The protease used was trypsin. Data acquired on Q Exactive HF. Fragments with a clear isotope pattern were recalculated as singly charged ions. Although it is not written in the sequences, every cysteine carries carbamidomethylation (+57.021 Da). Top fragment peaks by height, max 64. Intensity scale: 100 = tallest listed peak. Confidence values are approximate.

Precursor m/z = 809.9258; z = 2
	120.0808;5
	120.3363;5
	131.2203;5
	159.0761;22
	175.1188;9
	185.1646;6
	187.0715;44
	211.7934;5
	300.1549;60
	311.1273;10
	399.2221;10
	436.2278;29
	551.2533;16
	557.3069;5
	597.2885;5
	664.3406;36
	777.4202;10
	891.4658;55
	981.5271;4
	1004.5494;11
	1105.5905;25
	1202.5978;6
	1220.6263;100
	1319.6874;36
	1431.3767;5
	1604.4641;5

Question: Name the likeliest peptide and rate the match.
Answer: DALVDTINILDFNR (near certain)

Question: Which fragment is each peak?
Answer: 1220.6263 y10, 300.1549 b3, 891.4658 y7, 187.0715 b2, 664.3406 y5, 1319.6874 y11, 436.2278 y3, 1105.5905 y9, 159.0761 a2, 551.2533 y4, 1004.5494 y8, 399.2221 b4, 777.4202 y6, 175.1188 y1, 1202.5978 y10-H2O, 120.0808 imm(F), 597.2885 b6-H2O

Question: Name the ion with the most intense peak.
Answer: m/z 1220.6263 is y10: the last 10 residues (DTINILDFNR), charge 1+.

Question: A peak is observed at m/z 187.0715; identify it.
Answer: The peak at m/z 187.0715 is the ion b2, which here means the first 2 residues (DA), charge 1+.

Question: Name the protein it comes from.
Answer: Cap binding protein (BJF96_g6006, A0AA44WFD7), residues 342 to 355 (not unique: other genes encoding it, 1).

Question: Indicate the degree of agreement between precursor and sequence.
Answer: Calculation gives m/z 809.9254, hence an error of +0.5 ppm.